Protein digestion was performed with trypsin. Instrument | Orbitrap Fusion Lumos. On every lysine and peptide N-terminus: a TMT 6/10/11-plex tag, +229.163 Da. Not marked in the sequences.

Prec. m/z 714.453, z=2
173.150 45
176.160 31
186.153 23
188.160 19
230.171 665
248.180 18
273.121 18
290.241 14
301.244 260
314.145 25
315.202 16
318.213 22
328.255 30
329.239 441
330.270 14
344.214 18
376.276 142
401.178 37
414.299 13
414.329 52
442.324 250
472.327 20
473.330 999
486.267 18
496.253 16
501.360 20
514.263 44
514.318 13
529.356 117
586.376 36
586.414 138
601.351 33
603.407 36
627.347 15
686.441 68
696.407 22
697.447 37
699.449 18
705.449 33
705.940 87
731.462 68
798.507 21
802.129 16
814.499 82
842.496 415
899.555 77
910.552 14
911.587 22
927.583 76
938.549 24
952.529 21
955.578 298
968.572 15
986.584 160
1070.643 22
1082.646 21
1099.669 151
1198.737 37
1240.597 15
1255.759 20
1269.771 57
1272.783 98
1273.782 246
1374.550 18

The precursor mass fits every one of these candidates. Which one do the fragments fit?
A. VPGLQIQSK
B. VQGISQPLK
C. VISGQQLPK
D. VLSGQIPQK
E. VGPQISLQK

Chosen: C (VISGQQLPK).

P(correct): 99%
Explained peaks:
y1	376.276
y2	473.330
y3	586.414
y6	899.555
y7	986.584
y8	1099.669
b1	329.239
b2	442.324
b3	529.356
b4	586.376
b6	842.496
b7	955.578
y4-17	697.447
y7-18	968.572
y8-17	1082.646
b7-17	938.549
a1	301.244
a2	414.329
a3	501.360
a6	814.499
a7	927.583
parent-18^2	705.449
parent-17^2	705.940
int. SGQ	273.121
int. GQQ	314.145
int. SGQQ	401.178
cleaved tag	230.171